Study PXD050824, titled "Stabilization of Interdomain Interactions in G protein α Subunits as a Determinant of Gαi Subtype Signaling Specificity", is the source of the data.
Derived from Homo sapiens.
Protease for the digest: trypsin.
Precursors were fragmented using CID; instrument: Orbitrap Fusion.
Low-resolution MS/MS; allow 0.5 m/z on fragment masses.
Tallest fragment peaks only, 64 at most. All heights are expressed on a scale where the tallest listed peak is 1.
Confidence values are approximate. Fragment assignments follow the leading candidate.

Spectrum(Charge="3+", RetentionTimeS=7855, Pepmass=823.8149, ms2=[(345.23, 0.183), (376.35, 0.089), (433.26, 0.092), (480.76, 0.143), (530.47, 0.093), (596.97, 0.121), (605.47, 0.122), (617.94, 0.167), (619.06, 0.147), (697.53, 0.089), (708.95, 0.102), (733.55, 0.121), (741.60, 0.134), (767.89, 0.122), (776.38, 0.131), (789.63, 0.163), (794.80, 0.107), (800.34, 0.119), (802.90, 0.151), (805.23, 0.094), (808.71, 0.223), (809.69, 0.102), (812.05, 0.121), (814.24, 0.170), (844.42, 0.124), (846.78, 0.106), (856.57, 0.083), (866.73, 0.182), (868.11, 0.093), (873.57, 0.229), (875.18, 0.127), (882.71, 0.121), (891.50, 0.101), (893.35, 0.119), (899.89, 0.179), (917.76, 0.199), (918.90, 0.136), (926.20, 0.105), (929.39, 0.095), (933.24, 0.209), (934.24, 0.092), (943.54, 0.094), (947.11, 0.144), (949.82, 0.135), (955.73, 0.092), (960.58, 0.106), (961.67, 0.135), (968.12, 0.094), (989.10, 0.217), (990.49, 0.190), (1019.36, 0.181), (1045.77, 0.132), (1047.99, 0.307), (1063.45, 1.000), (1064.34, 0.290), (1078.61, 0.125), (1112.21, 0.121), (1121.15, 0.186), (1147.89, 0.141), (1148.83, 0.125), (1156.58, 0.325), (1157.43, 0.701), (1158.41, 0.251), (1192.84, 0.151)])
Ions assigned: 1063.45: y15++, 1047.99: b15++, 873.57: b6-H2O or y12-H2O++, 933.24: y13++, 917.76: y4, 345.23: b1, 1192.84: y6, 918.90: y4 isotope, 1045.77: y5, 605.47: b3, 733.55: y2, 882.71: y12++, 960.58: b7-H2O, 846.78: y3, 891.50: b6, 376.35: y1
Top candidate: (+229.16)-DPYTGQSVSLFQALK(+229.16)K(+229.16)
Certainty: near certain
Other possibilities: nothing close
Monoisotopic mass: 2468.4247 Da
Mass error: -0.8 ppm
Cleavages seen: 10 of 15
From protein: Plectin (PLEC, Q15149)
Position in protein: 3244-3259
Organism: Homo sapiens
Stretches of unproven order: P2-Y3, G5-Q6, S7-L10